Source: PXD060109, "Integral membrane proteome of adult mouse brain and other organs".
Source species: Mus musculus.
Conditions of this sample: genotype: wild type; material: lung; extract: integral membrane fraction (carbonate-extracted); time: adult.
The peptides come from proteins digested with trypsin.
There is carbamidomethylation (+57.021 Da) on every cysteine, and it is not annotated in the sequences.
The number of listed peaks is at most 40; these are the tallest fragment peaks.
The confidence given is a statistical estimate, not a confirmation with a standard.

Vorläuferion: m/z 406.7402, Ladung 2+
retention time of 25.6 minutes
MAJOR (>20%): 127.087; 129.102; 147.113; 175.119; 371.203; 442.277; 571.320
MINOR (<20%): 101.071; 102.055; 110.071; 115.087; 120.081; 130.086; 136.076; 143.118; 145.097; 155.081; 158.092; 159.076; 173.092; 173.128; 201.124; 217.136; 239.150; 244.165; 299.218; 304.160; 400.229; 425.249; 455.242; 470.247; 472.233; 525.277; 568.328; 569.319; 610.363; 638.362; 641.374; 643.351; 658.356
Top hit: VRDPGLR [good]
Chemical formula: C34H61N13O10; Monoisotopic mass: 811.4664 Da; Bond coverage: 3 of 6; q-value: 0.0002; Order not shown by the fragments: V1-D3, P4-G5
Peak assignments: y1-NH3 = 158.092, y1 = 175.119, b2-NH3 = 239.150, b3 = 371.203, y4-NH3 = 425.249, y4 = 442.277, b5 = 525.277, a6 = 610.363, b6 = 638.362